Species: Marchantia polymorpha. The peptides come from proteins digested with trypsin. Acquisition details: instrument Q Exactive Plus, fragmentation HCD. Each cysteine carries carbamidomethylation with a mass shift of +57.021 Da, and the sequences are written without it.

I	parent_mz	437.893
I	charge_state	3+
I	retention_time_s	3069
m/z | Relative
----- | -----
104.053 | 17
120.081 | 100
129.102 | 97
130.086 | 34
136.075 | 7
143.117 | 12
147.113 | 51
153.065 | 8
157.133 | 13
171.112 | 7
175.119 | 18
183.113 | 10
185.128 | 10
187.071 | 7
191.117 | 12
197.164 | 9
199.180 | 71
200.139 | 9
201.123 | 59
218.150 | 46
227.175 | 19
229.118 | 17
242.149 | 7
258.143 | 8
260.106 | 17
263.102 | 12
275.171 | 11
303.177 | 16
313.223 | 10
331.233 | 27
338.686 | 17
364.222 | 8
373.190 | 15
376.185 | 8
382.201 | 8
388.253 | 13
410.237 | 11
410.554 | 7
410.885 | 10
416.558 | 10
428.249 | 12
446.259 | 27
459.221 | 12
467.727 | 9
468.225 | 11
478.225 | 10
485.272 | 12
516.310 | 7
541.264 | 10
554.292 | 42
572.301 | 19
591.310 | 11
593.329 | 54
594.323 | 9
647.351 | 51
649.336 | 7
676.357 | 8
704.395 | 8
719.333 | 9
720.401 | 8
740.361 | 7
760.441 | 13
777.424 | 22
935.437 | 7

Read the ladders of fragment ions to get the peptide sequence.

The precursor's neutral mass is 1310.657 Da, given m/z 437.893 and charge 3+.

The y-ion series, read from the C-terminus, with a start of 19.018 (water plus a proton):
y1 147.113: +128.095 = K
y2 218.150: +71.037 = A
y3 331.233: +113.083 = L/I
y4 446.259: +115.026 = D
y5 593.329: +147.070 = F
y6 740.361: +147.032 = M(+15.99)
Remaining mass between the last y ion and MH+: 571.30 = an unresolved gap

From a start of one proton (1.007), the b ions read from the N-terminal end:
b? 313.223: +312.216 = perhaps R + R
b? 428.249: +115.026 = perhaps D
b? 485.272: +57.023 = G
b? 572.301: +87.029 = S
b? 719.333: +147.032 = M(+15.99)

From these steps alone: (312.216 Da)(115.026 Da)GSM(ox)FDLAK. L is written for L/I.

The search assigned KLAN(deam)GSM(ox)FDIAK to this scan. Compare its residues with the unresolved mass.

Gap 312.216 -> KLA (312.216)
Gap 115.026 -> N(deam) (115.027)
Whole peptide: calculated 1310.654 Da, measured 1310.657.

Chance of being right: 0.98
Annotation: 120.08 immonium F, 129.10 y1-H2O+, 201.12 y2-NH3+, 593.33 y5+, 147.11 y1+, 218.15 y2+, 554.29 b6-H2O+, 130.09 y1-NH3+, 331.23 y3+, 446.26 y4+, 572.30 b6+, 229.12 internal DI, 104.05 immonium M, 157.13 internal LA-CO, 428.25 b4+, 485.27 b5+, 263.10 internal FD, 410.24 b4-H2O+, 416.56 precursor-CH4SO+++, 185.13 internal LA, 313.22 b3+, 200.14 y2-H2O+, 719.33 b7+, 376.19 internal FDI, 740.36 y6+, 187.07 internal AN(deam)